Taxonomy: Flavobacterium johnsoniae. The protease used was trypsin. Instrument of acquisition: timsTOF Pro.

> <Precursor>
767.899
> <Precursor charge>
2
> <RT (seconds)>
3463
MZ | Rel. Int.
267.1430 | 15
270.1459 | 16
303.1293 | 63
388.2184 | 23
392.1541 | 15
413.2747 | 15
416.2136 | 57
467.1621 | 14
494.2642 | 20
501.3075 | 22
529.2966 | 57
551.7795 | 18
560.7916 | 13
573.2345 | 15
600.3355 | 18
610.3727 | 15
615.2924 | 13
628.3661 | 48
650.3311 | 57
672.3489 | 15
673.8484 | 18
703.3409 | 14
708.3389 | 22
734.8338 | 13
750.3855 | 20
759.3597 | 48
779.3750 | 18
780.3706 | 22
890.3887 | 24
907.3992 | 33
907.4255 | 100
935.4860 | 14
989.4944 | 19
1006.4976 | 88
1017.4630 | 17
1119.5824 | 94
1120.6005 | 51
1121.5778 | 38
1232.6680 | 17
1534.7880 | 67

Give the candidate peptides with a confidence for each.
1) SSQILVQENDFVR | 99%

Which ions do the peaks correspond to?
303.13: b3; 388.22: a4; 416.21: b4; 501.31: a5; 529.30: b5; 551.78: y9-NH3^2; 628.37: b6; 650.33: y5; 672.35: y11-NH3^2; 779.38: y6; 890.39: y7-NH3; 907.43: y7; 1006.50: y8; 1119.58: y9; 1232.67: y10; 1534.79: precursor

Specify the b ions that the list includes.
b3, b4, b5 and b6.

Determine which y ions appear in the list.
y5, y6, y7, y8, y9 and y10.

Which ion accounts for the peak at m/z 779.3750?
That peak, m/z 779.3750, is y6: the last 6 residues (ENDFVR), charge 1+.